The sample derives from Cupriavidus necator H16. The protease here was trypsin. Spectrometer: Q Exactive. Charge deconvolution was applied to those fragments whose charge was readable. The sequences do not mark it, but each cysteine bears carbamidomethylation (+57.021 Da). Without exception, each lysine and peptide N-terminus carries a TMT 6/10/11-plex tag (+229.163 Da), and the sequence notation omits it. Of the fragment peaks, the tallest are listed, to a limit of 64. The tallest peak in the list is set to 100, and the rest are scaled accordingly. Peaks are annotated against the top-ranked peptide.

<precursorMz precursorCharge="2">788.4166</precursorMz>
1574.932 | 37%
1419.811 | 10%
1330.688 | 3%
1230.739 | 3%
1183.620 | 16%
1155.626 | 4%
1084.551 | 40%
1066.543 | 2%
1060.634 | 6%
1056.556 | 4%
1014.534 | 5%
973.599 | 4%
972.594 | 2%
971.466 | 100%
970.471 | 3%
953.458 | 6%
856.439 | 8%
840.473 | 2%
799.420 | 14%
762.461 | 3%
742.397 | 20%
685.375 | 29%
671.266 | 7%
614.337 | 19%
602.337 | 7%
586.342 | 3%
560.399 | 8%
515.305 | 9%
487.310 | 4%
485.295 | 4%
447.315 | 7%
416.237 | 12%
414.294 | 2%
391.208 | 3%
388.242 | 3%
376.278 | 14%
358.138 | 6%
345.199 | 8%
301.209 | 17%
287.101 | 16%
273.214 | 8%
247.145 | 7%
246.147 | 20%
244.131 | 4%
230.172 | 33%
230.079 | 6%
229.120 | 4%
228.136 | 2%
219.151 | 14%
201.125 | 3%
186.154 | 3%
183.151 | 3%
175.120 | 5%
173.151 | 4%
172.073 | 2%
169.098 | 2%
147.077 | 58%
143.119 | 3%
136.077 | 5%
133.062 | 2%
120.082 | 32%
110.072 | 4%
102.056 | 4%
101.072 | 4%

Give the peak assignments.
101.07 is imm. Q | 102.06 is imm. E | 120.08 is imm. F | 147.08 is y(1) | 172.07 is internal GGG | 219.15 is internal VF-CO | 228.14 is y(2)-H2O | 229.12 is y(2)-NH3 | 230.08 is internal GGD | 230.17 is intact tag | 246.15 is y(2) | 247.15 is internal VF | 273.21 is a(1) | 287.10 is internal GGGD | 301.21 is b(1) | 485.30 is b(3) | 586.34 is a(4) | 614.34 is b(4) | 685.38 is b(5) | 742.40 is b(6) | 799.42 is b(7) | 856.44 is b(8) | 953.46 is b(9)-H2O | 971.47 is b(9) | 1056.56 is a(10) | 1066.54 is b(10)-H2O | 1084.55 is b(10) | 1155.63 is a(11) | 1183.62 is b(11) | 1330.69 is b(12)

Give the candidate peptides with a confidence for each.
{"APSEAGGGDLVFVQ": 0.99}

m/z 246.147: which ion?
The annotation at m/z 246.147 is y(2), which stands for the last 2 residues (VQ), charge 1+.

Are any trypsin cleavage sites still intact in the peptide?
It has none.

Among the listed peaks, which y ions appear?
y1 and y2.

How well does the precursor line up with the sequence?
Error in ppm: +2.7 (calculated m/z 788.4144).